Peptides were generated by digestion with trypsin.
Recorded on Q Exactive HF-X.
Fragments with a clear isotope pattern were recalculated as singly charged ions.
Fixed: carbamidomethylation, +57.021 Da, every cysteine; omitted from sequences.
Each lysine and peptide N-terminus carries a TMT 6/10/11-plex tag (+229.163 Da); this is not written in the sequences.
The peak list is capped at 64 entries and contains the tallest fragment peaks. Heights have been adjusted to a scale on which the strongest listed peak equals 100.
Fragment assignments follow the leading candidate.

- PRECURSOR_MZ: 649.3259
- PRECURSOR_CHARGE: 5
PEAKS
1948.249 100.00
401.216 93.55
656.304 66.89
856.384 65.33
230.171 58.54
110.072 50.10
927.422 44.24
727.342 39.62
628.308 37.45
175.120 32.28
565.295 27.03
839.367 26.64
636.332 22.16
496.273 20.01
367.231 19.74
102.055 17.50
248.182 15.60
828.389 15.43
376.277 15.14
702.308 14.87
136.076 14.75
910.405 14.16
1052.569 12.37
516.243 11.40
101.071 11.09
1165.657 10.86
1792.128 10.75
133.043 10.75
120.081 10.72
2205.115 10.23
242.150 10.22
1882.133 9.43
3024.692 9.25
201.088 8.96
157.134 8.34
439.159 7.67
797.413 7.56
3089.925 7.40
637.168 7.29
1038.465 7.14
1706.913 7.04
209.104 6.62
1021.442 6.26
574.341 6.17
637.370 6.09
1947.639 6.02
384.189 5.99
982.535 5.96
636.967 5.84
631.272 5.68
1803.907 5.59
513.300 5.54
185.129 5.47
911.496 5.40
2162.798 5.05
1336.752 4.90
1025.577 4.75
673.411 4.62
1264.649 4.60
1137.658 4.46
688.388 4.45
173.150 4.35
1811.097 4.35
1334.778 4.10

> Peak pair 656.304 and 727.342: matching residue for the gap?
Spacing 71.038 -> alanine (A), residue mass 71.037.

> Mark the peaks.
101.071,Q immonium
102.055,E immonium
110.072,H immonium
133.043,C(cam) immonium
157.134,int. AL-CO
175.120,y1
185.129,int. AL
201.088,int. AE
209.104,int. AH
230.171,whole tag
242.150,int. LQ
367.231,b1
384.189,y3-NH3
401.216,y3
439.159,int. HADD
496.273,b2
516.243,y4
628.308,a3
631.272,y5
656.304,b3
702.308,y6
727.342,b4
828.389,a5
839.367,y7
856.384,b5
910.405,y8
927.422,b6
1021.442,y9-NH3
1038.465,y9

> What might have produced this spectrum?
- HECAEALGAIARPACLAALQAHADDPER	0.99

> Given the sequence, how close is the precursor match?
Referenced to the computed m/z of 649.3257, the error is +0.2 ppm.

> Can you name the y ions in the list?
y1, y3, y4, y5, y6, y7, y8 and y9.